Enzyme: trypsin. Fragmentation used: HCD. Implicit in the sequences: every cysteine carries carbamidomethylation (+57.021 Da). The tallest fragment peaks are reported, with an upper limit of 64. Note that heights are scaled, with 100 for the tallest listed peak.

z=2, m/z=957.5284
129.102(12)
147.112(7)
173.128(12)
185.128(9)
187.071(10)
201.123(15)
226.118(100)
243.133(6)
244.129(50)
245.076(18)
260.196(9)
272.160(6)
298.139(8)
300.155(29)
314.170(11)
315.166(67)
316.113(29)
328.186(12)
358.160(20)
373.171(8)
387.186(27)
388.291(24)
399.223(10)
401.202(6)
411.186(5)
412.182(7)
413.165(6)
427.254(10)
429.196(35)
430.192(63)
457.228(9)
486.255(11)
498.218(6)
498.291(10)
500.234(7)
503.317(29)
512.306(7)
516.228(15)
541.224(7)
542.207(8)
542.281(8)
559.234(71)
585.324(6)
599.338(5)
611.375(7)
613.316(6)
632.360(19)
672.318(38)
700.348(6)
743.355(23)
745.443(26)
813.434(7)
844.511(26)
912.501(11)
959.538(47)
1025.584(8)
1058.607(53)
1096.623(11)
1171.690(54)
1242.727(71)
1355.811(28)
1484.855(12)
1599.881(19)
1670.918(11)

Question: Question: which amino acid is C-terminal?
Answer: K (lysine).

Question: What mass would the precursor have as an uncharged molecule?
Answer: 1913.042 Da; that is (m/z − 1.00728) times 2.

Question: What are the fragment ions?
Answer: 147.112 (y1 +K) | 260.196 (y2 +L) | 388.291 (y3 +K) | 503.317 (y4 +D) | 632.360 (y5 +E) | 745.443 (y6 +L) | 844.511 (y7 +V) | 959.538 (y8 +D) | 1058.607 (y9 +V) | 1171.690 (y10 +L) | 1242.727 (y11 +A) | 1355.811 (y12 +L) | 1484.855 (y13 +E) | 1599.881 (y14 +D) | 1670.918 (y15 +A) | 244.129 (b2 +[Carbamyl]-SL) | 315.166 (b3 +A) | 430.192 (b4 +D) | 559.234 (b5 +E) | 672.318 (b6 +L) | 743.355 (b7 +A) | 129.102 (y1-H2O) | 226.118 (b2-H2O) | 412.182 (b4-H2O) | 541.224 (b5-H2O) | 185.128 (internal-LA) | 187.071 (internal-AD) | 243.133 (internal-EL) | 245.076 (internal-DE) | 300.155 (internal-LAD) | 314.170 (internal-ELA) | 316.113 (internal-ADE) | 328.186 (internal-LVD) | 358.160 (internal-DEL) | 373.171 (internal-EDK) | 399.223 (internal-ALVD) | 427.254 (internal-ELAL) | 429.196 (internal-LADE) | 457.228 (internal-DVLE) | 486.255 (internal-LEDK)

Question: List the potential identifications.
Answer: [Carbamyl]-SLADELALVDVLEDKLK
Confidence in the match: very high
Also possible: -

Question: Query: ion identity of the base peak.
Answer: m/z 226.118, ion b2-H2O, the first 2 residues (SL), charge 1+ after loss of water.

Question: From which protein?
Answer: L-lactate dehydrogenase B chain (LDHB, P07195), residues 44 to 60.